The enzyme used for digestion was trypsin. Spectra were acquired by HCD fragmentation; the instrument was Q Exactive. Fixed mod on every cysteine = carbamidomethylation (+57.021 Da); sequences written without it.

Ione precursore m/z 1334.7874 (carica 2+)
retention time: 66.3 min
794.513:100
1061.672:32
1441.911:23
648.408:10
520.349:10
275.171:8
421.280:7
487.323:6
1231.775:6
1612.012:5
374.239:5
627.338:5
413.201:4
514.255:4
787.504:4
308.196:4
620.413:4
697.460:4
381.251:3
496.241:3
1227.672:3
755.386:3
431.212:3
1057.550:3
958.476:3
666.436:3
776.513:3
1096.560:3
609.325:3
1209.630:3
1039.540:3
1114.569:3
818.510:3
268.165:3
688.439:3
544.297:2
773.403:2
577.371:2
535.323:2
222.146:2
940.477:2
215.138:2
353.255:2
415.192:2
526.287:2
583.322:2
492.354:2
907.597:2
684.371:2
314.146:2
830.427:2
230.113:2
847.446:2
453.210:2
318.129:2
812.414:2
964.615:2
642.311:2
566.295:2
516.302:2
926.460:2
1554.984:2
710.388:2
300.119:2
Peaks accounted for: 275.17 -> y3 +GAK, 374.24 -> y4 +V, 487.32 -> y5 +L, 697.46 -> y7 +PI, 794.51 -> y8 +P, 907.60 -> y9 +I, 964.62 -> y10 +G, 1061.67 -> y11 +P, 1231.78 -> y13 +GL, 1441.91 -> y15 +PL, 1554.98 -> y16 +L, 1612.01 -> y17 +G, 431.21 -> b4, 544.30 -> b5 +L, 773.40 -> b7 +TQ, 830.43 -> b8 +G, 958.48 -> b9 +Q, 1057.55 -> b10 +V, 1114.57 -> b11 +G, 413.20 -> b4-H2O, 526.29 -> b5-H2O, 627.34 -> b6-H2O, 755.39 -> b7-H2O, 812.41 -> b8-H2O, 940.48 -> b9-H2O, 1039.54 -> b10-H2O, 1096.56 -> b11-H2O, 516.30 -> a5, 215.14 -> internal-TL, 230.11 -> internal-TQ, 268.17 -> internal-GLP, 300.12 -> internal-SET-H2O, 308.20 -> internal-IPP, 314.15 -> internal-QGQ, 318.13 -> internal-SET, 381.25 -> internal-GLPL, 415.19 -> internal-TQGQ, 421.28 -> internal-IPPI, 520.35 -> internal-PPILV, 535.32 -> internal-PLGLPG, 577.37 -> internal-PPILVG
Leading candidate: LSETLTQGQVGLPLGLPGIPPILVGAK
Reliability: 99%
Modifications: none | Monoisotopic mass: 2667.5575 Da | Bond coverage: 17 of 26 | Order not shown by the fragments: L1-T4, T6-Q7, P13-L14, G15-L16, P21-I22, G25-K27